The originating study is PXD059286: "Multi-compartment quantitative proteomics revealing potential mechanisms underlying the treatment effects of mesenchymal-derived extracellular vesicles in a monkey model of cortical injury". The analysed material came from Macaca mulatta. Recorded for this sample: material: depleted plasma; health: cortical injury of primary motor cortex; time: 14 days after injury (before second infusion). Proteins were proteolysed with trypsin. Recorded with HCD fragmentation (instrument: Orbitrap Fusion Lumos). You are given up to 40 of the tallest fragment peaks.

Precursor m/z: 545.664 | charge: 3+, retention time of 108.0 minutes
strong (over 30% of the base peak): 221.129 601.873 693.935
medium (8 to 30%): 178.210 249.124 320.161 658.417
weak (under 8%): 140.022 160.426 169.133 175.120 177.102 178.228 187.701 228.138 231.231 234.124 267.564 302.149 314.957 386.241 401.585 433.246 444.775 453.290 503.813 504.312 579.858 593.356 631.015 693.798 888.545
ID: TFALPVTPPRLVAPR
Match probability: 90%
Next best: none
Mods: none
Matched intensity: 85%
Fragment annotation: y1 at 175.120, a2 at 221.129, b2 at 249.124, b3-H2O at 302.149, b3 at 320.161, b4 at 433.246, y8-NH3(2+) at 444.775, y8(2+) at 453.290, y9(2+) at 503.813, y9(2+) 13C at 504.312, y11-NH3(2+) at 593.356, y11(2+) at 601.873, y12(2+) at 658.417, y13(2+) at 693.935, y8-NH3 at 888.545